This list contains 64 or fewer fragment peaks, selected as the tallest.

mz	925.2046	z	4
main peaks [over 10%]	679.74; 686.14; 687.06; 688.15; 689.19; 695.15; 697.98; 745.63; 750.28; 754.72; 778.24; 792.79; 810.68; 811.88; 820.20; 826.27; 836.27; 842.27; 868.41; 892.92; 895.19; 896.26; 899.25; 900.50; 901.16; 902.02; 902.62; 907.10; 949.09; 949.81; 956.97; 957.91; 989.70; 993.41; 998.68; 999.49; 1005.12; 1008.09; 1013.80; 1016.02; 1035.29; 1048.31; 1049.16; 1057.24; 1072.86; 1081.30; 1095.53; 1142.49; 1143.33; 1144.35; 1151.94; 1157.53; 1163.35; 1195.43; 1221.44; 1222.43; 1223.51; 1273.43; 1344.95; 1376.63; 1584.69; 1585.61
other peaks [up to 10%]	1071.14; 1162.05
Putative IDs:
1. NINDHRPVFSQSLYELTVPEHC[+125.0477]PTGYLVTDK (prob. 99%)
PTMs: N-ethylmaleimide on C22
Molecular formula: C165H249N43O52S
Theoretical neutral mass: 3696.7882 Da
Mass error: +0.3 ppm
Backbone bonds with an ion: 12 of 30
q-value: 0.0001
Neutral mass: 3696.789 Da
Annotation: [(750.28, "b6"), (792.79, "y13(2+)"), (892.92, "y15(2+)"), (901.16, "b15(2+)"), (949.81, "y16(2+)"), (993.41, "y9"), (1008.09, "b17(2+)"), (1013.80, "y17(2+)"), (1081.30, "y27(3+)"), (1095.53, "y18(2+)"), (1157.53, "y29(3+)"), (1195.43, "y30(3+) or y20(2+)"), (1221.44, "y10"), (1222.43, "y10 iso1"), (1376.63, "y23(2+)"), (1584.69, "y13"), (1585.61, "y13 iso1")]

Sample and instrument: The peptides result from digestion with trypsin. Instrument: Orbitrap Fusion Lumos, CID. MS2 resolution: low (0.5 m/z tolerance).